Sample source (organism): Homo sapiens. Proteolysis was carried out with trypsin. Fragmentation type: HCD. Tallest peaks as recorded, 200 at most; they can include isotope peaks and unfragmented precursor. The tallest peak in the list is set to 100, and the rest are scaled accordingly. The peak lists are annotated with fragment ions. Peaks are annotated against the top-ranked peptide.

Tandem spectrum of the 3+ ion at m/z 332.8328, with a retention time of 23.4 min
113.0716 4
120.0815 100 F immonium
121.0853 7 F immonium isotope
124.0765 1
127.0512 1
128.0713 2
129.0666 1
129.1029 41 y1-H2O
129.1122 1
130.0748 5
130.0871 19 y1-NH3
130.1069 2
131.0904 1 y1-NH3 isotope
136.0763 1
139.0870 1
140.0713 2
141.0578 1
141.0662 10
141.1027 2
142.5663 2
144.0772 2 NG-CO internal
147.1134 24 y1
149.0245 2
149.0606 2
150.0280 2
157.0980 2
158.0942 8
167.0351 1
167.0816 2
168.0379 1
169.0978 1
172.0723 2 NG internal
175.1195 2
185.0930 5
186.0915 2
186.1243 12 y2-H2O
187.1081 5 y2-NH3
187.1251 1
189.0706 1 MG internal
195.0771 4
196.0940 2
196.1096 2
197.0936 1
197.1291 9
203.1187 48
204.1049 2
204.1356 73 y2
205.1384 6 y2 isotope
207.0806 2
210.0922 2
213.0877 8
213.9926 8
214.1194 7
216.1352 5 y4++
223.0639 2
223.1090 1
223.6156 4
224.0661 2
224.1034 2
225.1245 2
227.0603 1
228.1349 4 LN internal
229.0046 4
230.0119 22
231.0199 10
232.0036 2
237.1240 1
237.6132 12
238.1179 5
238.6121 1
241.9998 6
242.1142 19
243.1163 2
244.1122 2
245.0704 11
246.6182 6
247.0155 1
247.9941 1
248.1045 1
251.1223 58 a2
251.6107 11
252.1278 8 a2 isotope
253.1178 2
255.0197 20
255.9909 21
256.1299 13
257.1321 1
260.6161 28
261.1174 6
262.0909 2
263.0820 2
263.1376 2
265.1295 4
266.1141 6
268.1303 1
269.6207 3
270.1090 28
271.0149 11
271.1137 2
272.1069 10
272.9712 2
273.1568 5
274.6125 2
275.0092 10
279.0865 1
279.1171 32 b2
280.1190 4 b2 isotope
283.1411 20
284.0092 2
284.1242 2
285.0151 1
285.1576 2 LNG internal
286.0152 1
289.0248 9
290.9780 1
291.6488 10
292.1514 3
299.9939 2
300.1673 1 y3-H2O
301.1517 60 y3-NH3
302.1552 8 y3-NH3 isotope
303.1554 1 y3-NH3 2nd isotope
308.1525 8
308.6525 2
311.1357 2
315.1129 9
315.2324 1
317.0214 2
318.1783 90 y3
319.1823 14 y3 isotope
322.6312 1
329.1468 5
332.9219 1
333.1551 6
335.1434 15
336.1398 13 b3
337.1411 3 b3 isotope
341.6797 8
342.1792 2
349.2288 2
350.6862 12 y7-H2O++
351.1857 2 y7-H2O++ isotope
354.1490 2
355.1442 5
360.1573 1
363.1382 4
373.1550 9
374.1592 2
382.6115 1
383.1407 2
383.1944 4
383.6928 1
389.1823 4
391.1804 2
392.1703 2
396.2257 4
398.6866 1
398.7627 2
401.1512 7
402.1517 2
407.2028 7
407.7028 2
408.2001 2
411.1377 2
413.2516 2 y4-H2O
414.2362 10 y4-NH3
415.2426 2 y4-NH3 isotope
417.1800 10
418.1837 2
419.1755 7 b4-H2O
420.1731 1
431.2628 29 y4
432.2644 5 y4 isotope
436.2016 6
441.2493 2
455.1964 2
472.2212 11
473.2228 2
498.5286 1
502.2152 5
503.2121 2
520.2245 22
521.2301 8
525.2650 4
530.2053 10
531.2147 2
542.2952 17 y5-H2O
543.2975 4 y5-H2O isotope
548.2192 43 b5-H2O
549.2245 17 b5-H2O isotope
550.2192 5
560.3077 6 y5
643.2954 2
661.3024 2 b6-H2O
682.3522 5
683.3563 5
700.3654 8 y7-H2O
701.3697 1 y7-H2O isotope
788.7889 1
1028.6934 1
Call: FMGTELNGK (99%)
PTMs: none | Calculated monoisotopic mass: 995.4746 Da | Precursor error: +2.0 ppm | Explained intensity: 50% | Bonds covered: 7 of 8 | From protein: D-3-phosphoglycerate dehydrogenase (PHGDH, O43175) | Position in protein: 138-146 | Organism: Homo sapiens | Precursor neutral mass: 995.477 Da | Order not fixed by the main ion series: F1-M2